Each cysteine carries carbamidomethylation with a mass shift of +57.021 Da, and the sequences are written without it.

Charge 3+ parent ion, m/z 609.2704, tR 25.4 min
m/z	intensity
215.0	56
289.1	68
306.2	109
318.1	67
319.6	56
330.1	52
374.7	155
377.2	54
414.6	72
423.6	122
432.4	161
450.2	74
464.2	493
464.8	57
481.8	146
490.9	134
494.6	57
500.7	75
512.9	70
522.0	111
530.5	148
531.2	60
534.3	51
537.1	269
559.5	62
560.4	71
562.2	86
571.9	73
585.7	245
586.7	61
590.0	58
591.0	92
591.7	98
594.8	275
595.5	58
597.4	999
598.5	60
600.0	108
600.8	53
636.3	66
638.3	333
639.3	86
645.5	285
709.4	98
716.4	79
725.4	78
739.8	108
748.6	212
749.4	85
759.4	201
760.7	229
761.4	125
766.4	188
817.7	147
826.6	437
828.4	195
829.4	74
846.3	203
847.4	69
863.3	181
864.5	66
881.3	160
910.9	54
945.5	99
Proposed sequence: RVCDDLSVDGATCAMR
Est. probability: 99%
Molecular formula: C70H120N24O27S3
Matched intensity: 53%
Backbone bonds with an ion: 12 of 15
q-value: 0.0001
Source protein: Dehydrogenase-like protein (Tb03.27F10.410, Q57WY0)
Taxon: Trypanosoma brucei
Precursor neutral mass: 1824.789 Da
Stretches of unproven order: R1-D4
Explained peaks:
215.0	56	none
289.1	68	y2-NH3
306.2	109	y2
318.1	67	none
319.6	56	y5^2+
330.1	52	none
374.7	155	none
377.2	54	y3
414.6	72	none
423.6	122	b7^2+
432.4	161	y8-H2O^2+
450.2	74	none
464.2	493	b8-H2O^2+
464.8	57	none
481.8	146	y9-H2O^2+
490.9	134	y9^2+
494.6	57	none
500.7	75	none
512.9	70	none
522.0	111	none
530.5	148	none
531.2	60	b4
534.3	51	y10^2+
537.1	269	none
559.5	62	none
560.4	71	none
562.2	86	none
571.9	73	none
585.7	245	none
586.7	61	none
590.0	58	none
591.0	92	y11^2+
591.7	98	none
594.8	275	b11^2+
595.5	58	none
597.4	999	none
598.5	60	none
600.0	108	none
600.8	53	none
636.3	66	b12-H2O^2+
638.3	333	y5
639.3	86	y5 isotope
645.5	285	b12^2+
709.4	98	y6
716.4	79	none
725.4	78	b13^2+
739.8	108	none
748.6	212	none
749.4	85	none
759.4	201	b6
760.7	229	b14^2+
761.4	125	none
766.4	188	y7
817.7	147	none
826.6	437	b15^2+
828.4	195	b7-H2O
829.4	74	none
846.3	203	b7
847.4	69	b7 isotope
863.3	181	y8-H2O
864.5	66	y8-H2O isotope
881.3	160	y8
910.9	54	none
945.5	99	b8

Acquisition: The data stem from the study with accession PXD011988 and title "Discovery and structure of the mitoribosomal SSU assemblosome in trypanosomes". Organism(s): Trypanosoma brucei brucei TREU927. Affinity-purified small subunit assembly intermediate of the Trypanosoma brucei mitochondrial ribosome was analysed by LC-MS/MS to inventory mitoribosomal proteins and maturation factors. The inventory supported a cryo-EM structure. No comparison groups are designed. Cleavage enzyme: trypsin. Mass spectrometer used: LTQ Orbitrap Elite. Expect fragment mass errors of up to 0.5 m/z.